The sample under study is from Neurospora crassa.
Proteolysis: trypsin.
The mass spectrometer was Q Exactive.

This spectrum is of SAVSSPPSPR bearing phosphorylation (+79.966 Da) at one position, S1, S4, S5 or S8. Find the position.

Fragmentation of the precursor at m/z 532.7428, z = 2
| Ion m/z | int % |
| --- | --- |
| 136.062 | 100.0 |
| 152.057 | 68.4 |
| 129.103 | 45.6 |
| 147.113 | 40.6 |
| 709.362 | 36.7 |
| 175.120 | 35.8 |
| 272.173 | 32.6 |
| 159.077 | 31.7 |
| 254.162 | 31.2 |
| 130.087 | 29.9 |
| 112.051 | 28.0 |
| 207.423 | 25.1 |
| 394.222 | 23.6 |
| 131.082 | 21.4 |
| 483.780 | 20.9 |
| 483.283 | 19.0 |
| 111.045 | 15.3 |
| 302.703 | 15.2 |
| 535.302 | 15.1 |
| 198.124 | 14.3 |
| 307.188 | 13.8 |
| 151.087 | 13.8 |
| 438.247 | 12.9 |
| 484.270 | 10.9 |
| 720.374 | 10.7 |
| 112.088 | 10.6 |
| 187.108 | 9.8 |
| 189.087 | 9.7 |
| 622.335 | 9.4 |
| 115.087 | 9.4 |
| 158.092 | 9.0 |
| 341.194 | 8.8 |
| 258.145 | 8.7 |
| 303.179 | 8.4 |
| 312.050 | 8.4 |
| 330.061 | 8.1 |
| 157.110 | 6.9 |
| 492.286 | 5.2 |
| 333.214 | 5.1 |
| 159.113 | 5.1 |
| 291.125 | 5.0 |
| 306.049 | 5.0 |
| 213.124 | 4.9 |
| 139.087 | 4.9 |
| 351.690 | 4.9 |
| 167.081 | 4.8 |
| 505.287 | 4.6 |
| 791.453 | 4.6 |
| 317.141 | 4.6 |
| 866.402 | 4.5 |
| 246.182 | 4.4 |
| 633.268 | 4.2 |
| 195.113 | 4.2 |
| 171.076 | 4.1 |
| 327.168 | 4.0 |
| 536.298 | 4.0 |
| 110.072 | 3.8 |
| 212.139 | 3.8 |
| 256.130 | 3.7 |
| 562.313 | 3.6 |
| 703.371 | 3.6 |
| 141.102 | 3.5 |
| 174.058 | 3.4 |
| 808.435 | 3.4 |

S8 carries the modification: SAVSSPPS[Phospho]PR. With the modification on S8 there is a fit to y5^2 at 317.141 and y5 at 633.268; with it on S5 there is not. y5^2 at 317.141 and y5 at 633.268 can be explained by S8 but not by S4. Ion(s) b2 at 159.077, b3 at 258.145 and y5^2 at 317.141: match for S8, no match for S1.

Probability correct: 99%
Ions assigned:
112.088: immonium R-NH3
131.082: a2
157.110: y1-H2O
158.092: y1-NH3
159.077: b2
175.120: y1
254.162: y2-H2O
258.145: b3
272.173: y2
317.141: y5^2
327.168: b4-H2O
341.194: y3-H3PO4
438.247: y4-H3PO4
535.302: y5-H3PO4
622.335: y6-H3PO4
633.268: y5
709.362: y7-H3PO4
808.435: y8-H3PO4